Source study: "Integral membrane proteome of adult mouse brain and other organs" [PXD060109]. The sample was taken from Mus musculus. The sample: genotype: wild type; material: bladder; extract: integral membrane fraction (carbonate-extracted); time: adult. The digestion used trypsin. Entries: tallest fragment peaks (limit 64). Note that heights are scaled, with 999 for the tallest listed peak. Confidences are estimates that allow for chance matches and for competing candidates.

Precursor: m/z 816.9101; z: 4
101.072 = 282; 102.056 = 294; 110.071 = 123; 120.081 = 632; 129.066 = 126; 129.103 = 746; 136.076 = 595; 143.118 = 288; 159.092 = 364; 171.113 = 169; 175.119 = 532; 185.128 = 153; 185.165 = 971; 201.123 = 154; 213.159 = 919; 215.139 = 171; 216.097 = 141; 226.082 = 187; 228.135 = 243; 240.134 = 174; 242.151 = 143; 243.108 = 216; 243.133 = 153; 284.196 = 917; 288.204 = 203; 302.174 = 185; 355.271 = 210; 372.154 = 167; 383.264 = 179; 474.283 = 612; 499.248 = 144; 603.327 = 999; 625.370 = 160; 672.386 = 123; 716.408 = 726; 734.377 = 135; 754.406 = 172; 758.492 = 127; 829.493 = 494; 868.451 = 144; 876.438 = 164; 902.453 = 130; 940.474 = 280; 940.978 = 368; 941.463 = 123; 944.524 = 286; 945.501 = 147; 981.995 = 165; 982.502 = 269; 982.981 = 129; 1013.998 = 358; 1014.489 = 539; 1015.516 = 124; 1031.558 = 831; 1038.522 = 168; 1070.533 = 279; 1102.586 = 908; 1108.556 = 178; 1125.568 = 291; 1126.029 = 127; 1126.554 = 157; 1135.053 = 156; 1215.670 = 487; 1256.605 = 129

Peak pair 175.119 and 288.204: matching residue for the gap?
Peak-to-peak difference 113.085; matches leucine or isoleucine (L/I), residue mass 113.084.

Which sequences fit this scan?
VLAVNQENEQLM[+15.9949]EDYEKLASDLLEWIR
Certainty: confident

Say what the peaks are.
175.119 → y1
288.204 → y2
474.283 → y3
603.327 → y4
716.408 → y5
829.493 → y6
944.524 → y7
1031.558 → y8
1102.586 → y9
1215.670 → y10
672.386 → y11^2
940.474 → y15^2
1013.998 → y16^2
1070.533 → y17^2
213.159 → b2
284.196 → b3
383.264 → b4
625.370 → b6
754.406 → b7
868.451 → b8
981.995 → y16-CH4SO^2
185.165 → a2
355.271 → a4
143.118 → int(AV-CO)
171.113 → int(AV)
185.128 → int(LA)
215.139 → int(LE-CO)
242.151 → int(QL)
243.108 → int(NQ)
243.133 → int(LE)
372.154 → int(NQE)
101.072 → imm. Q
102.056 → imm. E
136.076 → imm. Y
159.092 → imm. W
940.978 → y15^2 isotope
982.502 → y16-CH4SO^2 isotope

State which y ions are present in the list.
y1, y2, y3, y4, y5, y6, y7, y8, y9, y10, y11, y15, y16 and y17.

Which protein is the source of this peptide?
Alpha-actinin-1 (Actn1, Q7TPR4), residues 265 to 291.

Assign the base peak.
m/z 603.327 = y4; the last 4 residues (EWIR), charge 1+.